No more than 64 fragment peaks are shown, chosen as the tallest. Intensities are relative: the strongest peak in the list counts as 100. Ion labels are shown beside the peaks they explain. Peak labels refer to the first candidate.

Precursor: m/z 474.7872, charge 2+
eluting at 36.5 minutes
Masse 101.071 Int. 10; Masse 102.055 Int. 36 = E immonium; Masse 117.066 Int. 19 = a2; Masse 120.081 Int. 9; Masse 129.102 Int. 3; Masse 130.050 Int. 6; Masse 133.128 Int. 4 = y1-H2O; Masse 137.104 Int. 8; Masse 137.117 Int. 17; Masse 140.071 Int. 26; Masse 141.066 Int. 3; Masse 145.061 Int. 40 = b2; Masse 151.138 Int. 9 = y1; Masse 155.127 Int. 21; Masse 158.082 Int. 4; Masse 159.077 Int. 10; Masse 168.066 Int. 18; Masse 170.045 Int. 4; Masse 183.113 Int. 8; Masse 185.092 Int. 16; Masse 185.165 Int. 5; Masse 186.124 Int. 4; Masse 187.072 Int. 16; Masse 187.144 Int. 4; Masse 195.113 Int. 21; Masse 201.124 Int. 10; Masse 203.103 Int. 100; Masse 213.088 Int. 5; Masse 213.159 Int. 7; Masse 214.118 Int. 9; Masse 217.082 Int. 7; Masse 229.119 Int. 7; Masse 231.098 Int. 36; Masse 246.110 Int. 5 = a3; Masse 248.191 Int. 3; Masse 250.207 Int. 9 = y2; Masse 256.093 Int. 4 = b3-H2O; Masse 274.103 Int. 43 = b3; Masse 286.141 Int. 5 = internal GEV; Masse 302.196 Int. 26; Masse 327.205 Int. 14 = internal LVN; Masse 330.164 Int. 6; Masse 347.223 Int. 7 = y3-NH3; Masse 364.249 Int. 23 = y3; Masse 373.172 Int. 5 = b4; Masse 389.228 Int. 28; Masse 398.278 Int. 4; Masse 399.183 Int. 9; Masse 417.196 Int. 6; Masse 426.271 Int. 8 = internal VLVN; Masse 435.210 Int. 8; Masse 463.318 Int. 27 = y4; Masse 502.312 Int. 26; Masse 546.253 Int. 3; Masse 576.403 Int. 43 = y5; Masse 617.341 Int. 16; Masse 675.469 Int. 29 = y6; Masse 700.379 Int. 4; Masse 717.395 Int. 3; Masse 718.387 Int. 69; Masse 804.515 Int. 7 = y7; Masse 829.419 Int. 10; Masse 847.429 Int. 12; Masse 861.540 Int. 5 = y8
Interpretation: SGEVLVNVK[+4.0251] [secure]
Precursor error: +0.9 ppm
Explained intensity: 35%
Protein match: Eukaryotic translation initiation factor 3 subunit I (EIF3I, Q13347)
Species: Homo sapiens
Precursor neutral mass: 947.560 Da
Residues the ladder does not order: none

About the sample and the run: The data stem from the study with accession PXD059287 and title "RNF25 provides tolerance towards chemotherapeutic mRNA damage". The sample was taken from Homo sapiens. Sample details: strain: HAP1; material: cells; dose: 5 µM; time: 4 hours; extract: diGly (ubiquitin remnant) peptide enrichment. Digestion of the proteins employed trypsin. The spectra come from Q Exactive Plus, and fragmentation was by HCD.